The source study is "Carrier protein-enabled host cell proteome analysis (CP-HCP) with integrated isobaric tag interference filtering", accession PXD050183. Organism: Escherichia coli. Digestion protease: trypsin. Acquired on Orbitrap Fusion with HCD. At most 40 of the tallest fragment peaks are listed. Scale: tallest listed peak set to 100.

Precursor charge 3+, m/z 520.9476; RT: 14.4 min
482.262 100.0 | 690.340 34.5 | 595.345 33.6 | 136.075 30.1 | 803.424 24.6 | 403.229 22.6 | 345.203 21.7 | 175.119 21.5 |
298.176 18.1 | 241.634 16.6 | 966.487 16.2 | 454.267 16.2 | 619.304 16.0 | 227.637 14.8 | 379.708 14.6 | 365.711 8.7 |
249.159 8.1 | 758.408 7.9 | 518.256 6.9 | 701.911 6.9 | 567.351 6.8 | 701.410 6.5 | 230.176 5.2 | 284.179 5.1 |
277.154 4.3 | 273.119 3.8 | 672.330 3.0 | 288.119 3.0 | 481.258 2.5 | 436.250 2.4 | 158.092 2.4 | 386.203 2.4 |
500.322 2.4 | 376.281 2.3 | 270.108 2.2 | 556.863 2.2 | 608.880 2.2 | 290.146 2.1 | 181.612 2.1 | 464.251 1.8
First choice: (+229.16)-DHIYLATDLDR (confident, 99%)
Molecular formula: C66[13C]4H110N17[15N]O22
Precursor error: +4.0 ppm
Explained intensity: 88%
Taxon: Escherichia coli
Neutral mass: 1559.821 Da
Stretches of unproven order: none
Marked peaks: [(175.119, "y1"), (290.146, "y2"), (403.229, "y3"), (518.256, "y4"), (619.304, "y5"), (690.340, "y6"), (803.424, "y7"), (966.487, "y8"), (345.203, "b1"), (482.262, "b2"), (241.634, "b2++"), (595.345, "b3"), (298.176, "b3++"), (758.408, "b4"), (379.708, "b4++"), (436.250, "b5++"), (158.092, "y1-NH3"), (273.119, "y2-NH3"), (386.203, "y3-NH3"), (672.330, "y6-H2O"), (464.251, "b2-H2O"), (454.267, "a2"), (567.351, "a3"), (249.159, "int IY-CO"), (270.108, "int ATD-H2O"), (277.154, "int IY"), (288.119, "int ATD"), (136.075, "imm(Y)")]